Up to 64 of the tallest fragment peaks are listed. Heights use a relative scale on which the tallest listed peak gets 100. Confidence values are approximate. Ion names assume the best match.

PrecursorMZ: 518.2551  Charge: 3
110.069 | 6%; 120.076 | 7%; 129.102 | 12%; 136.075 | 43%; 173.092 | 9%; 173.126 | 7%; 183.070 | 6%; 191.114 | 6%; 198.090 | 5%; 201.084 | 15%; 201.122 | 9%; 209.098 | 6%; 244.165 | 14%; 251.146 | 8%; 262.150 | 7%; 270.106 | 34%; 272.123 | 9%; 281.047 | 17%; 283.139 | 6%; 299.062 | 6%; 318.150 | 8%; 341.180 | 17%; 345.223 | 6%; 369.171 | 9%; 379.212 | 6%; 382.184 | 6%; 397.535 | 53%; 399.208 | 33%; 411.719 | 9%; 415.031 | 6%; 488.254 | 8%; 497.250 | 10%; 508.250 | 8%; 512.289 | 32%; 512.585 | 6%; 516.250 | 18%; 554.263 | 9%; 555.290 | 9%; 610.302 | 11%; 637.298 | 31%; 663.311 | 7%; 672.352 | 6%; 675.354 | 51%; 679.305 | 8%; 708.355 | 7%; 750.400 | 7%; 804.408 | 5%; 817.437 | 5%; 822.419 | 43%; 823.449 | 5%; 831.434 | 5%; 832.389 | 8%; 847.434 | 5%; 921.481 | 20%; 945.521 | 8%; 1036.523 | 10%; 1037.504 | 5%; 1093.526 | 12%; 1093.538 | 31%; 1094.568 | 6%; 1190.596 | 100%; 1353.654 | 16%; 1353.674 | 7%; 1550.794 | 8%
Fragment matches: y2 +SR (262.150), y3 +H (399.208), y4 +L (512.289), y5 +Y (675.354), y6 +F (822.419), y6 2+ (411.719), y7 +V (921.481), y8 +D (1036.523), y9 +G (1093.538), y10 +P (1190.596), y10 3+ (397.535), y11 +Y (1353.654), y3-NH3 (382.184), y6-H2O (804.408), b11-H2O 2+ (637.298), precursor-NH3 3+ (512.585), internal PGD (270.106), internal GDV (272.123), internal PGDVFY (679.305), immonium H (110.069), immonium Y (136.075)
Candidate sequences:
#1 QAYPGDVFYLHSR, 99%
Modifications: none
Chemical formula: C72H101N19O20
Calculated mass: 1551.7470 Da
Share of listed intensity explained: 61%
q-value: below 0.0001
Protein: ATP synthase subunit alpha (ATP5F1A, A0A4X1USZ9)
Protein positions: 317-329
Neutral mass: 1551.743 Da
Stretches of unproven order: Q1-A2, S12-R13

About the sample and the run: The specimen is from Sus scrofa domesticus. Digestion: trypsin. Acquisition instrument: TripleTOF 5600.